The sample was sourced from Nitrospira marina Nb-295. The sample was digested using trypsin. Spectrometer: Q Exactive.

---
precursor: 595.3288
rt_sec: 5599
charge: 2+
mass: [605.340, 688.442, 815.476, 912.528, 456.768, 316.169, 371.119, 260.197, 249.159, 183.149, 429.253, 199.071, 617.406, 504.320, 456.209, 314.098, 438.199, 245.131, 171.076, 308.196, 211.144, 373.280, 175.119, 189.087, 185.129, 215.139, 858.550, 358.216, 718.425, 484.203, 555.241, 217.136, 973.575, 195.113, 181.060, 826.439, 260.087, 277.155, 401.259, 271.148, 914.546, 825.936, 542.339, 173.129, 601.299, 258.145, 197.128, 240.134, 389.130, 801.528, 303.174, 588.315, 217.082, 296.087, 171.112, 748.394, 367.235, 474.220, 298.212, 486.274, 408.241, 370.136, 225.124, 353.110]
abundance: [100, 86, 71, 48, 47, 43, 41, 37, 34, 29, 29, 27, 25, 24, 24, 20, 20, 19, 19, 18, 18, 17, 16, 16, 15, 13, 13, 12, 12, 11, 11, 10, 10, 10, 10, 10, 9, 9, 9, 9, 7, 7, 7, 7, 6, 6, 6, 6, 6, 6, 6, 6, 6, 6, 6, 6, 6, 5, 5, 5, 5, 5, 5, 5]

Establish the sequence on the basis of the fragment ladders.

Precursor (2+) at m/z 595.3288: neutral mass 1188.643 Da.

y series read C-terminus first; origin at water plus a proton (19.018):
y2 260.197: +241.179 = a gap consistent with K + L/I
y3 373.280: +113.083 = L/I
y4 504.320: +131.040 = M
y5 617.406: +113.086 = L/I
y6 688.442: +71.036 = A
y7 801.528: +113.086 = L/I
y8 858.550: +57.022 = G
y9 973.575: +115.025 = D
The whole peptide (MH+) lies 216.08 above the last y ion, matching a gap consistent with D + T, or E + S

Stepping through the b ions from the N-terminus, beginning from a proton (1.007):
b2 217.082: +216.075 = a gap consistent with D + T, or E + S
b4 389.130: +172.048 = a gap consistent with D + G

Reading, N- to C-terminus: [216.075 Da]DGLALML[241.179 Da] (unresolved stretches are given as masses). L stands for leucine or isoleucine, which have the same mass.

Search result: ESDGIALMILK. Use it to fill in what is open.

- ES: calculated 216.075, observed 216.075
- LK: calculated 241.179, observed 241.179
Total: 1188.642 Da calculated, 1188.643 Da from the precursor.

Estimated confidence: 0.99
Fragment ions: a2 (189.087), b2-H2O (199.071), b2 (217.082), int. SDG (260.087), y2 (260.197), int. IAL (298.212), b3-H2O (314.098), int. ALM (316.169), int. LMI (358.216), b4-H2O (371.119), y3 (373.280), b4 (389.130), int. IALM (429.253), b5-H2O (484.203), y4 (504.320), b6-H2O (555.241), y5 (617.406), y6 (688.442), y7 (801.528), y8 (858.550), y9 (973.575)